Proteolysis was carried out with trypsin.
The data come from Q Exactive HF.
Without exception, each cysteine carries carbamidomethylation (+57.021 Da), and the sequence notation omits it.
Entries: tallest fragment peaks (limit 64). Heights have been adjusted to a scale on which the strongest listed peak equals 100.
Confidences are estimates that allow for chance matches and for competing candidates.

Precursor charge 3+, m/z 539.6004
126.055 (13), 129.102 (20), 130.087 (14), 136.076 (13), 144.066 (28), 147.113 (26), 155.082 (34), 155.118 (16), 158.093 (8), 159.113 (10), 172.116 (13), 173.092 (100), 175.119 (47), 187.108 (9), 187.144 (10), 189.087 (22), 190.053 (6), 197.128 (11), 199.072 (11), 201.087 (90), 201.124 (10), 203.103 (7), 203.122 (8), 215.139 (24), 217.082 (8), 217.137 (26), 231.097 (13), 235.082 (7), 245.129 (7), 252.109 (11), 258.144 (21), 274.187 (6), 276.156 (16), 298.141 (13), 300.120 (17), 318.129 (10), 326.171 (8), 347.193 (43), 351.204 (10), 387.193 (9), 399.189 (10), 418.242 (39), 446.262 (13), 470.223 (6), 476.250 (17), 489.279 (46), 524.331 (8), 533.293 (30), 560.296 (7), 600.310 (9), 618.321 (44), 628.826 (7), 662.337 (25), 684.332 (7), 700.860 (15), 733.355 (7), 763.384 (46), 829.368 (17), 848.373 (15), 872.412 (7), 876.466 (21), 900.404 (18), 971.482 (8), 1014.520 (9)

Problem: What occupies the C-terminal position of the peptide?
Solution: R (arginine).

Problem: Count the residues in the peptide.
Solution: 15 residues in total.

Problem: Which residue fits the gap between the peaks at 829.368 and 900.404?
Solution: The gap is 71.036, which matches alanine (A), residue mass 71.037.

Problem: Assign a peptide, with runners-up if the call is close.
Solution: DTTERPEAVEAGSVR, almost certain

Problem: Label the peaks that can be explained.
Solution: 175.119 y1 | 274.187 y2 | 418.242 y4 | 489.279 y5 | 618.321 y6 | 1014.520 y10 | 700.860 y13^2 | 217.082 b2 | 318.129 b3 | 829.368 b7 | 900.404 b8 | 158.093 y1-17 | 600.310 y6-18 | 199.072 b2-18 | 300.120 b3-18 | 189.087 a2 | 872.412 a8 | 298.141 int PEA
Looks chimeric with: AELTESVAEK, 2+, precursor 538.78. Ions: 147.113 y1 | 201.087 b2 | 276.156 y2 | 347.193 y3 | 446.262 y4 | 533.293 y5 | 662.337 y6 | 763.384 y7 | 876.466 y8